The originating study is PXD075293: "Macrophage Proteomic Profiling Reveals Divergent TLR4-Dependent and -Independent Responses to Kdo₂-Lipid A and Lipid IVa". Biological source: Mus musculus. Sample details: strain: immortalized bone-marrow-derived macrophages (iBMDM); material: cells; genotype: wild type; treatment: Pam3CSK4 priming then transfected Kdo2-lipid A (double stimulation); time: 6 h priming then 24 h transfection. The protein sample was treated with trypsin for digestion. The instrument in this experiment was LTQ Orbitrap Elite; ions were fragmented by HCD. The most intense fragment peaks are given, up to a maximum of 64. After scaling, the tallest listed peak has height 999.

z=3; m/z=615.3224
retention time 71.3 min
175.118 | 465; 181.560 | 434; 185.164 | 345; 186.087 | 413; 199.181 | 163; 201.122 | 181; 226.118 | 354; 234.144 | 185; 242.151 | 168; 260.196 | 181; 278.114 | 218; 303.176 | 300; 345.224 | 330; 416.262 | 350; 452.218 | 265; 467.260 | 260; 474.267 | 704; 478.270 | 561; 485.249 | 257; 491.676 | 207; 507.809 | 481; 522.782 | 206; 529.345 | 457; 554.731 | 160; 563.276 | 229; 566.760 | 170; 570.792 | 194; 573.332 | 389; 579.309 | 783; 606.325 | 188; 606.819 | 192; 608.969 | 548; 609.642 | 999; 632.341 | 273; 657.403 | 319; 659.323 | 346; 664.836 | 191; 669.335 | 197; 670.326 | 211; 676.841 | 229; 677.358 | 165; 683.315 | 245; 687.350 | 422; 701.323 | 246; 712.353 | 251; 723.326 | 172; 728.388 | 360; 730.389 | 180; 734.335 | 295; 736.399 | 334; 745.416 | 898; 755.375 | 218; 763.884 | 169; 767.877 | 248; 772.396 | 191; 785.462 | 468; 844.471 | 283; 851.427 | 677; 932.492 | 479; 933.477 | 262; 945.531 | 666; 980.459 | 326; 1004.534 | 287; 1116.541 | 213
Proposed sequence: QLIM[+15.9949]ANPQM[+15.9949]QQLIQR
Match confidence: 99%
Modifications: oxidation on M4 and oxidation on M9; Formula: C77H134N24O24S2; Calculated mass: 1842.9444 Da; Matched intensity: 29%; Cleavages seen: 9 of 14; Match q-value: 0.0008; Neutral mass: 1842.945 Da; Stretches of unproven order: Q1-L2, I3-N6, P7-Q8
Ion assignments:
- precursor-NH3+++, 609.642
- y9++, 579.309
- y7+, 932.492
- y6+, 785.462
- y1+, 175.118
- y4+, 529.345
- b6+, 687.350
- y3+, 416.262
- y5+, 657.403
- y2+, 303.176
- b4-NH3+, 485.249
- b6-NH3+, 670.326
- b6-H2O+, 669.335
- y9-NH3++, 570.792
- b2+, 242.151